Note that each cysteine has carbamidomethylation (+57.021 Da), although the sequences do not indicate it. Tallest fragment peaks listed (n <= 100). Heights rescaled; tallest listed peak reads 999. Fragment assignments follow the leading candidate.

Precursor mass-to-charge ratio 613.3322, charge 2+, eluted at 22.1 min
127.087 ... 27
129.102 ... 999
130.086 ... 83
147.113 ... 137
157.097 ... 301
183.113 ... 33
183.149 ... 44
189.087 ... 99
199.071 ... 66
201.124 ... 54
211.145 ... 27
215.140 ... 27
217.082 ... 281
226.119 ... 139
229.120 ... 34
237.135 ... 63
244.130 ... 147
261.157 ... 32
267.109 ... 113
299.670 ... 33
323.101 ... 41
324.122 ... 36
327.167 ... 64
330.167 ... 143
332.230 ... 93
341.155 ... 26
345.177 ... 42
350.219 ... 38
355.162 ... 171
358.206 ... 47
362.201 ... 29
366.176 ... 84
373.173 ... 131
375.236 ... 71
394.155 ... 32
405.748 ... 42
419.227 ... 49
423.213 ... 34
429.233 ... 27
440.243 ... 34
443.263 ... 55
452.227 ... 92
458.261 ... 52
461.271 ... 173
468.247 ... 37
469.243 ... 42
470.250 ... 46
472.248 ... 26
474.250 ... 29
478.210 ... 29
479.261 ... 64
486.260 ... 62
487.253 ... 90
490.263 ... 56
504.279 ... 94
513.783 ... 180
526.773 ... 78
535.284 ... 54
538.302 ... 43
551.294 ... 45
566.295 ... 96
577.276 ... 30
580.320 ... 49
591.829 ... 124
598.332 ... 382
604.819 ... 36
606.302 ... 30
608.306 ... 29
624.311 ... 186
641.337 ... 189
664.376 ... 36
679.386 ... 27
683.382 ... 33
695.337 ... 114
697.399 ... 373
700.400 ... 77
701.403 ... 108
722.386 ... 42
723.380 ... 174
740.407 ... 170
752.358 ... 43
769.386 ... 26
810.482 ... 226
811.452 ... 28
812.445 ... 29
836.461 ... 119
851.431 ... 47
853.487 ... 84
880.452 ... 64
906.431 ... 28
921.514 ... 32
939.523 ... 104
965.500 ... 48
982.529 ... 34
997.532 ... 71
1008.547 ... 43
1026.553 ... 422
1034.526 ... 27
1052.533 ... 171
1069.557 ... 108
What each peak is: 147.113 -> y1; 375.236 -> y3; 504.279 -> y4; 641.337 -> y5; 740.407 -> y6; 853.487 -> y7; 982.529 -> y8; 1069.557 -> y9; 535.284 -> y9^2+; 157.097 -> b2; 244.130 -> b3; 373.173 -> b4; 486.260 -> b5; 722.386 -> b7; 851.431 -> b8; 130.086 -> y1-NH3; 358.206 -> y3-NH3; 487.253 -> y4-NH3; 624.311 -> y5-NH3; 723.380 -> y6-NH3; 836.461 -> y7-NH3; 965.500 -> y8-NH3; 1052.533 -> y9-NH3; 526.773 -> y9-NH3^2+; 226.119 -> b3-H2O; 355.162 -> b4-H2O; 468.247 -> b5-H2O; 129.102 -> a2; 345.177 -> a4; 458.261 -> a5; 604.819 -> parent-NH3^2+; 189.087 -> int(SE-CO); 199.071 -> int(SE-H2O); 217.082 -> int(SE); 237.135 -> int(VH); 267.109 -> int(HE); 330.167 -> int(SEI); 350.219 -> int(IVH); 366.176 -> int(VHE); 429.233 -> int(VSEI); 479.261 -> int(EIVH)
Top candidate: GVSEIVHEGK[Carbamyl]K [more likely than not]
Precursor neutral mass: 1224.650 Da

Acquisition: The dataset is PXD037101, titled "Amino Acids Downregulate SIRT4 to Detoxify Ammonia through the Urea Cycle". Material from Mus musculus was analysed. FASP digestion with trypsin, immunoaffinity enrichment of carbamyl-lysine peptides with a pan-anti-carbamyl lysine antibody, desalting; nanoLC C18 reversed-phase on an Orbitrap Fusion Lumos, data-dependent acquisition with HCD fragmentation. The sample: material: liver; extract: carbamyl-lysine peptide immunoenrichment. Protein digestion was performed with trypsin. Instrument: Orbitrap Fusion Lumos; fragmentation: HCD.